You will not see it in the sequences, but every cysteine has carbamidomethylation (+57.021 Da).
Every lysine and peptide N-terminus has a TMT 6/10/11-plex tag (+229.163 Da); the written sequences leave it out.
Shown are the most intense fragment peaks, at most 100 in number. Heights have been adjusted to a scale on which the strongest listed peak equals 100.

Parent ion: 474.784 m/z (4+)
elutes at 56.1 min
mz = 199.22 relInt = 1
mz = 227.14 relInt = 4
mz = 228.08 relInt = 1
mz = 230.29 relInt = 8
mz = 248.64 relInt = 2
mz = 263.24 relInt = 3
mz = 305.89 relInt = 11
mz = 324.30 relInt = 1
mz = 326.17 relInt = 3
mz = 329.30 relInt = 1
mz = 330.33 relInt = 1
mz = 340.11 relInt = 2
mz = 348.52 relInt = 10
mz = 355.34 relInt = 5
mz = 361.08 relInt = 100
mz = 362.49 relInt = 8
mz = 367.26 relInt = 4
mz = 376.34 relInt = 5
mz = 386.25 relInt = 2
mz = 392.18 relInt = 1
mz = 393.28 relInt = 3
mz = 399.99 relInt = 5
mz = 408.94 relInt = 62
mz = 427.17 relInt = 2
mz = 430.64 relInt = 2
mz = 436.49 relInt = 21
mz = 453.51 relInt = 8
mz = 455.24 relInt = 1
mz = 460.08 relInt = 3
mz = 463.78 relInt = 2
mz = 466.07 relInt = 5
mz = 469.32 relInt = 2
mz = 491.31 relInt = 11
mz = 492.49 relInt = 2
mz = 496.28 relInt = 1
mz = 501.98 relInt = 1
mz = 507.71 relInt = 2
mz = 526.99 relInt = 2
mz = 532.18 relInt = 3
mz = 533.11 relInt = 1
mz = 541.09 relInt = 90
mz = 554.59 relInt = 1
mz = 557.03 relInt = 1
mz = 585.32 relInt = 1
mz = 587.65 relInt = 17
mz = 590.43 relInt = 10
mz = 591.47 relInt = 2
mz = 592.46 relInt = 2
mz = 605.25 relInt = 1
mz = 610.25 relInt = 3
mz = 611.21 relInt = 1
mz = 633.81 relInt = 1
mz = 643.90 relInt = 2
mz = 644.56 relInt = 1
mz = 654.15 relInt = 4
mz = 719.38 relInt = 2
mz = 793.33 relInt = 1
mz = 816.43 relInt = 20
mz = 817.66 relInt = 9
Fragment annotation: [(376.34, "y(1) +K"), (491.31, "y(2) +D"), (590.43, "y(3) +V"), (719.38, "y(4) +Q(+0.98)"), (816.43, "y(5) +P"), (408.94, "y(5)(2+)"), (587.65, "y(6)(2+) +K"), (367.26, "b(1) +H"), (610.25, "b(3) +EN"), (305.89, "b(3)(2+)"), (362.49, "b(4)(2+) +I"), (541.09, "b(5)(2+) +K"), (361.08, "b(5)(3+)"), (654.15, "b(7)(2+) +PQ(+0.98)"), (436.49, "b(7)(3+)"), (492.49, "y(2)+i"), (591.47, "y(3)+i"), (611.21, "b(3)+i")]
Top candidate: HENIKPQ(+0.98)VDK (98%)
Intensity explained: 77%
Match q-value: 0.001
Organism: Paratrimastix pyriformis
Order taken from the database: E2-N3

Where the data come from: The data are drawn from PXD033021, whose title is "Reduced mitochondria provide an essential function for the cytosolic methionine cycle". The sample is from Paratrimastix pyriformis. Sample conditions: material: cells; tmt channels: differential centrifugation subcellular fractions (LOPIT). Protease: trypsin. Fragmentation: CID; instrument: Orbitrap Fusion. Fragment m/z values are accurate only to about 0.5.